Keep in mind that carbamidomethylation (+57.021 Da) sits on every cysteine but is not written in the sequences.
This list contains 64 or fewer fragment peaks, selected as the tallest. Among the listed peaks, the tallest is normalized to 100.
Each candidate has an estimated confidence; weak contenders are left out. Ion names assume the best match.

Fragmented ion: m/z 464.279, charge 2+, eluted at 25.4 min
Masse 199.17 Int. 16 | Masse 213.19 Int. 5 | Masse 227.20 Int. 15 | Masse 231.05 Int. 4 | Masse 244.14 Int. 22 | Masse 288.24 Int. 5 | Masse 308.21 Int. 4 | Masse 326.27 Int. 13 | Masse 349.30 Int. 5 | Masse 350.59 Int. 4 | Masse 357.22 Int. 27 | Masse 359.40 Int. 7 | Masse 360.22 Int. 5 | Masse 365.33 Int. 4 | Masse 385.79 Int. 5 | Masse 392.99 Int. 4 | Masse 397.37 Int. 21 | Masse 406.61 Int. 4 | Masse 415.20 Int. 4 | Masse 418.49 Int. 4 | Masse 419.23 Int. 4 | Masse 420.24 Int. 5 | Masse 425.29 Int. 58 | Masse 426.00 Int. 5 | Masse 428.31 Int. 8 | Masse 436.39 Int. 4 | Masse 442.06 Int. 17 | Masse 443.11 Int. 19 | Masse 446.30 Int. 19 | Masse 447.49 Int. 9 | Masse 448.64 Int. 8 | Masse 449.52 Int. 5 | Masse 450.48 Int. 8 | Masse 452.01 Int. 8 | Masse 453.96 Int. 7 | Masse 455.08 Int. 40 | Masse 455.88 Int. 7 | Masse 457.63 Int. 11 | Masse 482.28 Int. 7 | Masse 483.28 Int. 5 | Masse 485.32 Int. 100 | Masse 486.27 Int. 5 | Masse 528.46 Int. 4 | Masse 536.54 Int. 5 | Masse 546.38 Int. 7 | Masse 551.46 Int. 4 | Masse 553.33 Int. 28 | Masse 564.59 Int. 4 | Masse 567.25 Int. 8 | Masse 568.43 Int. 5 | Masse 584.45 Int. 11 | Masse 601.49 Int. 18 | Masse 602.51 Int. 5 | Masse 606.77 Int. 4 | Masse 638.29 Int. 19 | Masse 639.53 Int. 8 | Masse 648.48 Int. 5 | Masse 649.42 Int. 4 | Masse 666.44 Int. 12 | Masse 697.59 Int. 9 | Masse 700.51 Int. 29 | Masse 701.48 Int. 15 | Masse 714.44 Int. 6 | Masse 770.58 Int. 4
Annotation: 244.14: y2 +PK; 357.22: y3 +L; 428.31: y4 +A; 485.32: y5 +G; 584.45: y6 +V; 697.59: y7 +L; 231.05: b2 +ET; 443.11: b4 +LV; 227.20: y2-NH3; 213.19: b2-H2O; 326.27: b3-H2O; 425.29: b4-H2O; 482.28: b5-H2O; 553.33: b6-H2O; 666.44: b7-H2O; 455.08: p-H2O++; 486.27: y5 M+1
Best candidate: ETLVGALPK (0.99)
Modified residues: none | Share of listed intensity explained: 51% | Cleavages seen: 6 of 8 | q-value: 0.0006 | From protein: Translation initiation factor IF-2, chloroplastic (Tb07.28B13.850, Q57WE3) | Protein positions: 603-611 | Observed mass: 926.543 Da | Residues the ladder does not order: E1-T2, P8-K9

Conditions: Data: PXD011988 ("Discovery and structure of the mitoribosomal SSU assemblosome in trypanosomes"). Source organism: Trypanosoma brucei brucei TREU927. The sample: strain: TREU927; material: affinity-purified mitoribosomal small subunit assembly intermediate. Protease: trypsin. Analysis was carried out on LTQ Orbitrap Elite. MS2 resolution: low (0.5 m/z tolerance).